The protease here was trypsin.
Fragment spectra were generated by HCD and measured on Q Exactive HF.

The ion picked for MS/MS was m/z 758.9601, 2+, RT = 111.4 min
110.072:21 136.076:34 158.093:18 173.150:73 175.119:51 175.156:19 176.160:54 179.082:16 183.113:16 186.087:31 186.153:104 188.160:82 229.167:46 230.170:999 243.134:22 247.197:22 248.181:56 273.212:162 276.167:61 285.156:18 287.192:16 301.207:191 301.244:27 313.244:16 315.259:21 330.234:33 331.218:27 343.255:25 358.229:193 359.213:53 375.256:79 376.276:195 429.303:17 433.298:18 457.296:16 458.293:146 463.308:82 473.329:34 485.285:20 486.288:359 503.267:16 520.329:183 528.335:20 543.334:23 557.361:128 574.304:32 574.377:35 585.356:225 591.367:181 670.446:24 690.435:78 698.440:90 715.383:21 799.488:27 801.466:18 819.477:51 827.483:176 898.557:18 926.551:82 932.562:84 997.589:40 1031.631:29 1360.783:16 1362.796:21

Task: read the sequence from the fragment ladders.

The precursor ion at m/z 758.9601 carries charge 2+, so its neutral mass is 1515.906 Da.

y series, reading in from the C-terminus, initial value water plus a proton (19.018):
y1 376.276: +357.258 = K(+229.16)
y2 463.308: +87.032 = S
y3 520.329: +57.021 = G
y4 591.367: +71.038 = A
y5 690.435: +99.068 = V
y6 819.477: +129.042 = E
y7 932.562: +113.085 = L/I
y8 1031.631: +99.069 = V
Remainder from the last y ion to MH+: 485.28 = a mass that would fit Q + Q, after taking off the terminal +229.16

b series (read from the N-terminus; start 1.007, a proton):
b1 301.207: +300.200 = A with the terminal +229.16
b2 358.229: +57.022 = G
b3 486.288: +128.059 = Q
b4 585.356: +99.068 = V
b5 698.440: +113.084 = L/I
b6 827.483: +129.043 = E
b7 926.551: +99.068 = V
b8 997.589: +71.038 = A
Delta mass, final b ion to full peptide (MH+ minus water): 501.31 = a gap (residues unknown)

The match is (+229.16)-AGQVLEVAGSK(+229.16) (calculated mass 1515.903 Da). The masses do not tell L from I, so that choice is not read from the ladders.

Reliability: very strong
Fragment matches: 376.276 (y1), 463.308 (y2), 520.329 (y3), 591.367 (y4), 690.435 (y5), 819.477 (y6), 932.562 (y7), 1031.631 (y8), 301.207 (b1), 358.229 (b2), 486.288 (b3), 585.356 (b4), 698.440 (b5), 827.483 (b6), 926.551 (b7), 997.589 (b8), 801.466 (y6-H2O), 273.212 (a1), 330.234 (a2), 458.293 (a3), 557.361 (a4), 670.446 (a5), 799.488 (a6), 898.557 (a7), 158.093 (GQ-CO internal), 186.087 (GQ internal), 243.134 (LE internal), 285.156 (GQV internal), 230.170 (whole tag)